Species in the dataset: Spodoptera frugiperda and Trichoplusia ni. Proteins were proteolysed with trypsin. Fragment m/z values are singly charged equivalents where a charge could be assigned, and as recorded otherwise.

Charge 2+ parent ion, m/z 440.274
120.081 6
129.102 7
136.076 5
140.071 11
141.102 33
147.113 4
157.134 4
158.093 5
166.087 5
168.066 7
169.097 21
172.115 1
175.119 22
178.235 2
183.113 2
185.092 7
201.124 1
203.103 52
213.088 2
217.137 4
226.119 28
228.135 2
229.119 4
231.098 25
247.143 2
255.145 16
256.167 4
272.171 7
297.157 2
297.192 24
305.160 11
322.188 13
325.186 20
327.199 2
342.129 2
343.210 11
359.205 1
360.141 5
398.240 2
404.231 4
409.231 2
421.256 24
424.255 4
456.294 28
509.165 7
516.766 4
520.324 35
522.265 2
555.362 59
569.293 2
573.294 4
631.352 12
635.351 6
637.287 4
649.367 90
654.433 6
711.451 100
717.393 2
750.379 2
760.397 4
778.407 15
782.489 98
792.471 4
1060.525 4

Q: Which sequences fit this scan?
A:
- PAGVVLAPR (0.99)

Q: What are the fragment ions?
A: 141.102 a2 | 158.093 y1-NH3 | 169.097 b2 | 175.119 y1 | 226.119 b3 | 228.135 internal AGV | 255.145 y2-NH3 | 256.167 internal GVV | 272.171 y2 | 297.192 a4 | 325.186 b4 | 343.210 y3 | 424.255 b5 | 456.294 y4 | 555.362 y5 | 654.433 y6 | 711.451 y7 | 782.489 y8

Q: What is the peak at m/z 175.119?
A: At m/z 175.119: y1, corresponding to the last residue (R), charge 1+.

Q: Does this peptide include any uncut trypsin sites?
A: Zero.

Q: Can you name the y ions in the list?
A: y1, y2, y3, y4, y5, y6, y7 and y8.